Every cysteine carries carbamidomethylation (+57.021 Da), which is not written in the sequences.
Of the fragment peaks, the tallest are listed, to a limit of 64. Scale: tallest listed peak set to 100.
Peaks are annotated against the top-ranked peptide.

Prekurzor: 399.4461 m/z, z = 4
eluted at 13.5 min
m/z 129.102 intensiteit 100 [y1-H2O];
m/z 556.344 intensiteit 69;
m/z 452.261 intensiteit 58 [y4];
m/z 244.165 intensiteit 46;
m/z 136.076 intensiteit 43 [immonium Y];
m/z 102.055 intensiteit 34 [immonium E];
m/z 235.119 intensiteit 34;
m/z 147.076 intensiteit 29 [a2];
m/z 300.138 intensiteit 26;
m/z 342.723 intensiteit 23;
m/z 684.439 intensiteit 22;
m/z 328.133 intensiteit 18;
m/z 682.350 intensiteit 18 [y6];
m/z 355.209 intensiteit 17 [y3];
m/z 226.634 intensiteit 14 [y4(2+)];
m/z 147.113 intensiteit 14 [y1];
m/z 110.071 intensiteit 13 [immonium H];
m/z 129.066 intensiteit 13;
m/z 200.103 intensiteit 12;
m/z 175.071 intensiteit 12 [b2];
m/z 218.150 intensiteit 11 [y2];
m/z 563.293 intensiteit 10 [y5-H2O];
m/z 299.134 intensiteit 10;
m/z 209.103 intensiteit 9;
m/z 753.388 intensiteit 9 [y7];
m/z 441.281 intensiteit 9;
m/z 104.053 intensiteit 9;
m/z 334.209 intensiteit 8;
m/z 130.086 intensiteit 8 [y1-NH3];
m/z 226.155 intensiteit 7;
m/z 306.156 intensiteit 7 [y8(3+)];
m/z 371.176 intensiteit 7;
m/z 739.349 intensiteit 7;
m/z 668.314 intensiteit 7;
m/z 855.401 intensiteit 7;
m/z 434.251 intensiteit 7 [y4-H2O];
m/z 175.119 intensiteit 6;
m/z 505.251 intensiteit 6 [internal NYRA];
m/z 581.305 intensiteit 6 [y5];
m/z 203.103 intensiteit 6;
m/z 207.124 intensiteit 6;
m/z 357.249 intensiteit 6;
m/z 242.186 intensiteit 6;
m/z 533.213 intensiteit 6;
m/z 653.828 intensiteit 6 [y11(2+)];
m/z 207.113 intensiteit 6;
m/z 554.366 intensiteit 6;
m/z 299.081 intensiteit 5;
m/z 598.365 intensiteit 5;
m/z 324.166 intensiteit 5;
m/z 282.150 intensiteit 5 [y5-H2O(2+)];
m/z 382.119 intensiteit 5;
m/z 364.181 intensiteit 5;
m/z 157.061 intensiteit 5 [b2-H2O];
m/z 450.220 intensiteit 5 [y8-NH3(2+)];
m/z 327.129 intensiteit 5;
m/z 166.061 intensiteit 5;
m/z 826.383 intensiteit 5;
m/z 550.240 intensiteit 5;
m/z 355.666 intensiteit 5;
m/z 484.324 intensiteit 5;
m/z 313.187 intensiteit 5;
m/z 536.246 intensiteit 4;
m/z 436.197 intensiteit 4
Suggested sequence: SSNYRAYATEPHAK, very strong
PTMs: none | Molecular formula: C69H103N21O23 | Monoisotopic mass: 1593.7536 Da | Backbone bonds with an ion: 10 of 13 | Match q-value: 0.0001 | Protein match: Troponin I, cardiac muscle (TNNI3, P19429) | Species: Homo sapiens | Precursor neutral mass: 1593.755 Da | Stretches of unproven order: Y4-A6

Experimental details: Sample: Homo sapiens. Conditions of this sample: material: right atrium biopsy; clinical group: mitral valve regurgitation; fraction: 10. Enzyme used for proteolysis: trypsin. The measurements used Q Exactive as the mass spectrometer and HCD for fragmentation.